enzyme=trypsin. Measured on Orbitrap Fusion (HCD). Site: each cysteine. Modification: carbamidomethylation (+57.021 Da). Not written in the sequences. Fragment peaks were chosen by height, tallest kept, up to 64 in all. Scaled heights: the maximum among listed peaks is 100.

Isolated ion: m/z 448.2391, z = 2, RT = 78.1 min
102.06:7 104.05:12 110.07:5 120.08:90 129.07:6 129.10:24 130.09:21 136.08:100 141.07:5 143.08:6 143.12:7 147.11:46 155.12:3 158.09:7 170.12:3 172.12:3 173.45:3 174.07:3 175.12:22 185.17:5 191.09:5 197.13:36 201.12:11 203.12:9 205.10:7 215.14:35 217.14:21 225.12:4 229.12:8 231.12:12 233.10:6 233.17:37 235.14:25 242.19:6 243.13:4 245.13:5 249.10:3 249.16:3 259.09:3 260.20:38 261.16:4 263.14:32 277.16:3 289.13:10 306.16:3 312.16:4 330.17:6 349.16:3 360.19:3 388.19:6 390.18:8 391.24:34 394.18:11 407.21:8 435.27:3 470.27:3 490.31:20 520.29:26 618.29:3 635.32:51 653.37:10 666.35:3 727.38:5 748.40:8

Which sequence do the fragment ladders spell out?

The precursor has m/z 448.2391 and charge 2+, which gives a neutral mass of 894.464 Da.

From the C-terminus, the y series, with water plus one proton (19.018) as its origin:
y1 175.12: +156.10 = R
y2 306.16: +131.04 = M
y3 407.21: +101.05 = T
y4 520.29: +113.08 = L/I
y5 635.32: +115.03 = D
y6 748.40: +113.08 = L/I
Subtract the last y ion from the whole peptide (MH+): 147.07 = F

The peptide in the match is FIDITMR, at 894.463 Da by calculation. Note that the steps do not separate L from I.

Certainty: 99%
Annotated peaks:
m/z 104.05: imm(M)
m/z 120.08: imm(F)
m/z 158.09: y1-NH3
m/z 175.12: y1
m/z 233.17: a2
m/z 261.16: b2
m/z 289.13: y2-NH3
m/z 306.16: y2
m/z 312.16: internal-DIT-H2O
m/z 330.17: internal-DIT
m/z 390.18: y3-NH3
m/z 407.21: y3
m/z 520.29: y4
m/z 618.29: y5-NH3
m/z 635.32: y5
m/z 748.40: y6